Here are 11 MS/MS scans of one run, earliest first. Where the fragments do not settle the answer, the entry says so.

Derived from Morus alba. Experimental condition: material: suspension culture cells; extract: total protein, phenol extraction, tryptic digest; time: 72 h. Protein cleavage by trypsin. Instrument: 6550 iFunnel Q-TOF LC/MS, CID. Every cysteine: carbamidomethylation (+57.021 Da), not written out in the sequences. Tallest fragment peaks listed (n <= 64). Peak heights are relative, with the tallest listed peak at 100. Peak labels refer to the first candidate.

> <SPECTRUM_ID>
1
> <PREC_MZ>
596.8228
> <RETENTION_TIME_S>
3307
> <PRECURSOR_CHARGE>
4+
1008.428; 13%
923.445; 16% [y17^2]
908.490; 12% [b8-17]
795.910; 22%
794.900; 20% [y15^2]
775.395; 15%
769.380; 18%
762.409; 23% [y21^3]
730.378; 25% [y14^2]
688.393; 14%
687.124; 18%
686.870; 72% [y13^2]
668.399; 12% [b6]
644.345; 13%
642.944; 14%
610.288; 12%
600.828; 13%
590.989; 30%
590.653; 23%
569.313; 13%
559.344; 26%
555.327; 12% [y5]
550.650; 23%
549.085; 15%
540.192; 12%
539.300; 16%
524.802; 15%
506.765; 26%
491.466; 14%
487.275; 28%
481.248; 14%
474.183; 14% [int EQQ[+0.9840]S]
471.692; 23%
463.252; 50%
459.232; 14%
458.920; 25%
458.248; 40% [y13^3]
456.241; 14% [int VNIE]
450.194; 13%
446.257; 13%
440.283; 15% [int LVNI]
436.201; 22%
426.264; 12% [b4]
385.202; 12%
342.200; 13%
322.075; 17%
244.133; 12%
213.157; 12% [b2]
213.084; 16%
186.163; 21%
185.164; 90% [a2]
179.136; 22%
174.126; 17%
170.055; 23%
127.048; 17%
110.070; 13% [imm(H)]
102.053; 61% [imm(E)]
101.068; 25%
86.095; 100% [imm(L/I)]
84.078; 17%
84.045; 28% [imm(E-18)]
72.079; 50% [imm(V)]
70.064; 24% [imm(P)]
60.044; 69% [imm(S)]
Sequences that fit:
1. VLVNIEQQ[+0.9840]SPDIAQGVHGHLTK, probability 0.25
2. VLVNIEQ[+0.9840]QSPDIAQGVHGHLTK, probability 0.05
3. other, probability 0.70
Measured neutral mass: 2383.262 Da

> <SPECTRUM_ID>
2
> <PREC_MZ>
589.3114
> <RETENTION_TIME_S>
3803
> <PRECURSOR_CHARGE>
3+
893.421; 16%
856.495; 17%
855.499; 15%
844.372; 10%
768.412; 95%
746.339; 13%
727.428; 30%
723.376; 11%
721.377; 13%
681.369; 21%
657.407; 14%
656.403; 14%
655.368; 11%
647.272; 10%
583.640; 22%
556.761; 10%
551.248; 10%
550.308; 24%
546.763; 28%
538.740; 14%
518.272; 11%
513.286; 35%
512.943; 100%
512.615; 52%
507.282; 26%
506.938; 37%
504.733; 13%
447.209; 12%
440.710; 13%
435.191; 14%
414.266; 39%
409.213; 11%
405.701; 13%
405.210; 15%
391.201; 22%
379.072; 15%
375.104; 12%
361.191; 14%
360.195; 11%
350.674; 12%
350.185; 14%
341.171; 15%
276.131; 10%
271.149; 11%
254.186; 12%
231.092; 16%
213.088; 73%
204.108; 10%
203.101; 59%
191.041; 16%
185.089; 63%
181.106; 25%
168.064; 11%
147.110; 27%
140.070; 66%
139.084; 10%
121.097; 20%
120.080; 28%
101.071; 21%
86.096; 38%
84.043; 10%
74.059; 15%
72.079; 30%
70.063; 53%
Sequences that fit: unassigned
Measured neutral mass: 1764.912 Da

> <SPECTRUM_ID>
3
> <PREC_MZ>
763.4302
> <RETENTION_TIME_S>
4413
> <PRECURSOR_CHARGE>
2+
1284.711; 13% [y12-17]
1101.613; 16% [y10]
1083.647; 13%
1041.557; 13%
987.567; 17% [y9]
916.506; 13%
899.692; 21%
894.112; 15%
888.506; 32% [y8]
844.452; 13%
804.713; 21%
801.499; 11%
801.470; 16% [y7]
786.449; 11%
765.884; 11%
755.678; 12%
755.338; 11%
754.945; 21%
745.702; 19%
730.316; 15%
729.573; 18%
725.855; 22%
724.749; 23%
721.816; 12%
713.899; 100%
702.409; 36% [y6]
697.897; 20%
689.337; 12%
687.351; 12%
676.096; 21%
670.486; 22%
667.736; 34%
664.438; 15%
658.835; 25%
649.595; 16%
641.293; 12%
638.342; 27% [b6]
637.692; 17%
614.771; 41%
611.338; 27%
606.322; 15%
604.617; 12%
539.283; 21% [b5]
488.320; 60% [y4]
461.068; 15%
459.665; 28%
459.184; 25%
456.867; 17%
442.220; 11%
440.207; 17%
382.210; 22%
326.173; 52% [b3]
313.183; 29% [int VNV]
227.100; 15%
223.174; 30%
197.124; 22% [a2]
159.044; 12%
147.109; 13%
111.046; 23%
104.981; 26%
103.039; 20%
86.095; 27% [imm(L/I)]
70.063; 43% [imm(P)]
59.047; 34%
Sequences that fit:
1. [+27.9949]-VPTVNVSVVDLTVR, probability 0.60
2. VPT[+27.9949]VNVSVVDLTVR, probability 0.30
Protein match: glyceraldehyde-3-phosphate dehydrogenase (phosphorylating) (g3pdh, A0A1S6PVK8)
Measured neutral mass: 1524.846 Da

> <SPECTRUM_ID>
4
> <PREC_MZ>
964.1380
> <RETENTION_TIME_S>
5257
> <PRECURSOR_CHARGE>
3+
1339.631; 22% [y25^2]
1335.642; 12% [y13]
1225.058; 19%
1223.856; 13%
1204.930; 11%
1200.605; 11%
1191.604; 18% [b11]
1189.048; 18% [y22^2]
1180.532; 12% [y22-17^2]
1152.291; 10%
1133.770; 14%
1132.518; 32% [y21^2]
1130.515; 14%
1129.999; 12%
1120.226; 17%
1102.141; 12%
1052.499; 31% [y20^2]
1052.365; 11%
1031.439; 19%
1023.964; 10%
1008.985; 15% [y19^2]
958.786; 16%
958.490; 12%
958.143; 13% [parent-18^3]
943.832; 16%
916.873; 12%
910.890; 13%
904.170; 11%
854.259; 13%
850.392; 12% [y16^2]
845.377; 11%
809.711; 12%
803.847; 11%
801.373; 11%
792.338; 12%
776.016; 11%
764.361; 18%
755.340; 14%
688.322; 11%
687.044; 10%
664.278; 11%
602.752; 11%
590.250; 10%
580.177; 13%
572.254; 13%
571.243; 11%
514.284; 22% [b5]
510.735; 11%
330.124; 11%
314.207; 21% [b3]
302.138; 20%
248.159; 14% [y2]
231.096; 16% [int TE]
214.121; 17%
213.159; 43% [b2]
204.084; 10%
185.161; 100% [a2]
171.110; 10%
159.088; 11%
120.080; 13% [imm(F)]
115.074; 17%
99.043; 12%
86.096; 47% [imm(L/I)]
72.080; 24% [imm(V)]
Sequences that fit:
1. LVTEAICSGIFNDLGSGSNVDVCVITK, carrying a sodium ion in place of a proton (+21.982 Da) at an undetermined site, probability 0.40
2. other, probability 0.60
Measured neutral mass: 2889.392 Da

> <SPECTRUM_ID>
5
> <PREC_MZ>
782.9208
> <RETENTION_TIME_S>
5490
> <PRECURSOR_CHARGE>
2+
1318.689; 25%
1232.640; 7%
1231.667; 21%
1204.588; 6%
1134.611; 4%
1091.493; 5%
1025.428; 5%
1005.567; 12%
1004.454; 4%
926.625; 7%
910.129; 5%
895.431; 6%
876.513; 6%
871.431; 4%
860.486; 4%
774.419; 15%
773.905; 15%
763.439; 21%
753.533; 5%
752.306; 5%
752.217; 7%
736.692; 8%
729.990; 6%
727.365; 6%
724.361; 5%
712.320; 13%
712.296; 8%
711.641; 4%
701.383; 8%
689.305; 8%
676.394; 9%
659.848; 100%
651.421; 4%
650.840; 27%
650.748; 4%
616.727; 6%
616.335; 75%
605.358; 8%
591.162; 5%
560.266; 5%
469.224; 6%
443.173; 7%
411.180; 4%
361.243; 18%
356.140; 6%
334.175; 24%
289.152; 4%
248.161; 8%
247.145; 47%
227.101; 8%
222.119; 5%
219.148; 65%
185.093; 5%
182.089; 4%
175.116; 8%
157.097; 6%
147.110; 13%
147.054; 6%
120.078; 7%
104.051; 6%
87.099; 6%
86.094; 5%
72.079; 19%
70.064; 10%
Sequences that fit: not identified
Measured neutral mass: 1563.827 Da

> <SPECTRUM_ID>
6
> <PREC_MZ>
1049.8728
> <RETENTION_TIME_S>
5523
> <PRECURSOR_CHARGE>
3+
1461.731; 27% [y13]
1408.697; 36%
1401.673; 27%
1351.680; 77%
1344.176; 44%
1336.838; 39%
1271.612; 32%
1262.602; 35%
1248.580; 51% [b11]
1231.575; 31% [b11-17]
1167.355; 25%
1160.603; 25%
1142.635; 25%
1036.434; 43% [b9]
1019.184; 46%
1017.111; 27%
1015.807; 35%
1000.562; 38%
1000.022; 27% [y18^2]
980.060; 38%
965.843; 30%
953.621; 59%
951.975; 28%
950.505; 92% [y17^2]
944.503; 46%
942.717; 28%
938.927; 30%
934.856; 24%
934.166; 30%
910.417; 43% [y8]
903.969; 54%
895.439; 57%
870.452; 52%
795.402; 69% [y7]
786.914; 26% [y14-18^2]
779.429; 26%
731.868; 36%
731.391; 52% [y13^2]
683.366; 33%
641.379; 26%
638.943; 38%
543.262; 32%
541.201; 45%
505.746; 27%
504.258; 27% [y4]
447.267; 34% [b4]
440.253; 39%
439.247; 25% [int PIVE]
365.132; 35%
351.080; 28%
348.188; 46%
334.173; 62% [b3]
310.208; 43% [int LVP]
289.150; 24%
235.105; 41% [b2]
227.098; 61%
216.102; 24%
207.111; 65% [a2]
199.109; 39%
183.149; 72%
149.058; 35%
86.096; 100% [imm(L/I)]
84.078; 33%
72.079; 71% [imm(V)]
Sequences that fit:
1. YAVICQEN[+0.9840]GLVPIVEPEILVDGPHDIEK, probability 0.60
2. YAVICQ[+0.9840]ENGLVPIVEPEILVDGPHDIEK, probability 0.20
3. YAVICQENGLVPIVEPEILVDGPHDIEK at M+1, probability 0.10
Protein match: Fructose-bisphosphate aldolase (L484_013807, W9R450)
Measured neutral mass: 3146.597 Da

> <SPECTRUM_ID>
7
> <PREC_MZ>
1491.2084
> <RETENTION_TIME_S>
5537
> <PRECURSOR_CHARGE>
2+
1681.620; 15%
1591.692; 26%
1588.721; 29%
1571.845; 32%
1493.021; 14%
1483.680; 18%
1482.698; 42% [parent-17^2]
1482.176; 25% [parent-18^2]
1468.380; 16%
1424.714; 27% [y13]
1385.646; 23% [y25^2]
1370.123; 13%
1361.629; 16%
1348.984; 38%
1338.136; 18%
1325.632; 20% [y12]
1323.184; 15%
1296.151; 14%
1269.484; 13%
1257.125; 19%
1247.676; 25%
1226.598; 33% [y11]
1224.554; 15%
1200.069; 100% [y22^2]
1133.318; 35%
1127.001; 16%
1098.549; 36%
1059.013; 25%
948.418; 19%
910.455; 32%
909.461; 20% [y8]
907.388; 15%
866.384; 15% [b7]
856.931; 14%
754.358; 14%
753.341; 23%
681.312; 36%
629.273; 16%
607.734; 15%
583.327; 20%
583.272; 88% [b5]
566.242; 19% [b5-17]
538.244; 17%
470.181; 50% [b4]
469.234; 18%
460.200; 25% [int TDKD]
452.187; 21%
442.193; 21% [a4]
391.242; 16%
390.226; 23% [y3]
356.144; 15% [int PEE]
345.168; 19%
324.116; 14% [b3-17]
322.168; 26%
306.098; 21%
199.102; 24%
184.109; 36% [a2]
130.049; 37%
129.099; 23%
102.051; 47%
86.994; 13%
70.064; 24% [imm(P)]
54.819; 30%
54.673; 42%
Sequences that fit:
1. NPEEIPWGETGAD[+14.0157]FVVESTGVFTDKDK, probability 0.20
2. NPEEIPWGE[+14.0157]TGADFVVESTGVFTDKDK, probability 0.20
3. other, probability 0.60
Measured neutral mass: 2980.402 Da

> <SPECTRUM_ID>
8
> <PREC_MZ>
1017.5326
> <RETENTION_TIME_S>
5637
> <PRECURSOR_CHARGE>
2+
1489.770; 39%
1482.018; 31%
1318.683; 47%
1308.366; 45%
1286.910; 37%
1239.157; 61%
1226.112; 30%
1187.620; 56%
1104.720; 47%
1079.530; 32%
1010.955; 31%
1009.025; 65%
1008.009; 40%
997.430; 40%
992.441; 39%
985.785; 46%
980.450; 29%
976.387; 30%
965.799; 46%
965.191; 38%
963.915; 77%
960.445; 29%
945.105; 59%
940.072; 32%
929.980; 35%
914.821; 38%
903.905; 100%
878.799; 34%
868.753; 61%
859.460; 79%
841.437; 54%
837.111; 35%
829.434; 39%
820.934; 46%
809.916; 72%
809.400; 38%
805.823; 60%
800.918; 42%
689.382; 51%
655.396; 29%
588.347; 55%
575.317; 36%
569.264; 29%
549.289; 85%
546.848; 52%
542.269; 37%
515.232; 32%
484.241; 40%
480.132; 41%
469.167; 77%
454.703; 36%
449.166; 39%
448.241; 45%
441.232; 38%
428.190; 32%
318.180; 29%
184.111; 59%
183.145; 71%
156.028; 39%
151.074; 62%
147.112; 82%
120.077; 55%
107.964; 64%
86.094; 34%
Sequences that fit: unidentified
Measured neutral mass: 2033.051 Da

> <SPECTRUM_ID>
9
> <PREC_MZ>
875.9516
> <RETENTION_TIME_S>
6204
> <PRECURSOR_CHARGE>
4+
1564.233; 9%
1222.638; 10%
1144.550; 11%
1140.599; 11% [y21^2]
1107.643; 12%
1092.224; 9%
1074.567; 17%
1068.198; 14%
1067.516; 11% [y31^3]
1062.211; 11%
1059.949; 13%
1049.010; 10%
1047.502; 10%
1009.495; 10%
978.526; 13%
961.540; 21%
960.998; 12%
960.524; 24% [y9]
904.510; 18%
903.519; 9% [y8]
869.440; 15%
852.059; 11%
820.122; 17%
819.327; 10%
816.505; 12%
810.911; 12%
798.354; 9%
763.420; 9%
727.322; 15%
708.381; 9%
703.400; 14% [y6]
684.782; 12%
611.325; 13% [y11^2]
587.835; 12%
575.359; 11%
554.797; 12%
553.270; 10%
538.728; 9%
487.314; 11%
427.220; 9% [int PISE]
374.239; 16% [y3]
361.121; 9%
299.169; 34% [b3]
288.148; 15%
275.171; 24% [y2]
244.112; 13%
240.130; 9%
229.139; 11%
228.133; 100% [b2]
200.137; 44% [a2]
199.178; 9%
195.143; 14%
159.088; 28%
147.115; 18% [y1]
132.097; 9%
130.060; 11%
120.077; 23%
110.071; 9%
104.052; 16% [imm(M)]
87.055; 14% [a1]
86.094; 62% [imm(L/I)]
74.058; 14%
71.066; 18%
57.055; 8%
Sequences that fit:
1. NLAPISEGGGEPPKGSLGWAIDMNFGSLESLVQK at M+2, probability 0.85
2. other, probability 0.15
Protein match: Superoxide dismutase (L484_011225, W9RUJ9)
Measured neutral mass: 3499.777 Da (M+2 peak)
Order not shown by the fragments: N1-L2, P4-P13, K14-M23, N24-F25, S27-L28, E29-L31

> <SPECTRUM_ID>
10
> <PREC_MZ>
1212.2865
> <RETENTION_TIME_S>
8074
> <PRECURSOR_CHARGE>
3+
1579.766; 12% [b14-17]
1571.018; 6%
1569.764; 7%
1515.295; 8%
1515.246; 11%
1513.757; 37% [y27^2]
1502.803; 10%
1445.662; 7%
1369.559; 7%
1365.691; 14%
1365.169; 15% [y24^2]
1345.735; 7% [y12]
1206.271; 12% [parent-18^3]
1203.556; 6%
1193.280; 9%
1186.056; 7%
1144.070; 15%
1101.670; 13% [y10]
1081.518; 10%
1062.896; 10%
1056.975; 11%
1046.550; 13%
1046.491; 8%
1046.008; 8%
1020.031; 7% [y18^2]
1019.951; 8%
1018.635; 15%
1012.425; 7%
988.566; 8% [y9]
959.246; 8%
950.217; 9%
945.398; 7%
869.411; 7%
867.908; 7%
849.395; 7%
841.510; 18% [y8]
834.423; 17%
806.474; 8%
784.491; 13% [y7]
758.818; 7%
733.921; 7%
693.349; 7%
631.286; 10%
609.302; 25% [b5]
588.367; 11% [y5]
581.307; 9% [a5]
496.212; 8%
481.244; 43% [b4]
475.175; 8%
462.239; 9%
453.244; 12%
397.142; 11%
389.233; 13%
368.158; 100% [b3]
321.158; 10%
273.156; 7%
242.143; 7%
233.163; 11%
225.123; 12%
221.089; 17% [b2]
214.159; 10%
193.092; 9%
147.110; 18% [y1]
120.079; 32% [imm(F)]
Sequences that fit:
1. GYFIQPTVFSNVQDDMLIAQDEIFGPVQSILK, carrying a sodium ion in place of a proton (+21.982 Da) at an undetermined site, probability 0.40
2. other, probability 0.60
Measured neutral mass: 3633.838 Da

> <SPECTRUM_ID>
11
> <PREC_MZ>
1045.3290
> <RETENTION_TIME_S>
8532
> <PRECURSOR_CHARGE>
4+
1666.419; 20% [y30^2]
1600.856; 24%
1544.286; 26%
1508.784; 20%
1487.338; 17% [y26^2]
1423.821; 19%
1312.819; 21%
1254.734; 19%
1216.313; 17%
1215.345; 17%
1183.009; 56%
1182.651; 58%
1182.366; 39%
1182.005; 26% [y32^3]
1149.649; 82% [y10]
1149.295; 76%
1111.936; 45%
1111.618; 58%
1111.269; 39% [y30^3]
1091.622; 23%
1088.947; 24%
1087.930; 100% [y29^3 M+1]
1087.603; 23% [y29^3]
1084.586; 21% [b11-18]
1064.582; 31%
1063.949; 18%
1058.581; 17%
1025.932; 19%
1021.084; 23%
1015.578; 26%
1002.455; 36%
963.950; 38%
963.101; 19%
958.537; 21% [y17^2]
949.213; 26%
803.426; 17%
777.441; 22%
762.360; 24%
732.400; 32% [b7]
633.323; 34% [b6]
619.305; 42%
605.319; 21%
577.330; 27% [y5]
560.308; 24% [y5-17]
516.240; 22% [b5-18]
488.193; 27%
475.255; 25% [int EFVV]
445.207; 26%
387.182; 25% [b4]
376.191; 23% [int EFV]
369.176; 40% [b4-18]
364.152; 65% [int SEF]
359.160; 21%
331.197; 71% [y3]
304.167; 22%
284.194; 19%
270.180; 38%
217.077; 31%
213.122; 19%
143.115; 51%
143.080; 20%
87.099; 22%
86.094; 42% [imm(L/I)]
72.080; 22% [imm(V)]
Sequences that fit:
1. GISEFVVLAADTEPLEILLHLPLLAEDKNVPYVFVPSK at M+2, probability 0.90
Protein match: NHP2-like protein 1 (L484_008494, W9SVL6)
Measured neutral mass: 4177.287 Da (M+2 peak)
Order not shown by the fragments: G1-E4, F5-V6, A10-T12, E13-L21, P22-K28, N29-V33, F34-V35, P36-K38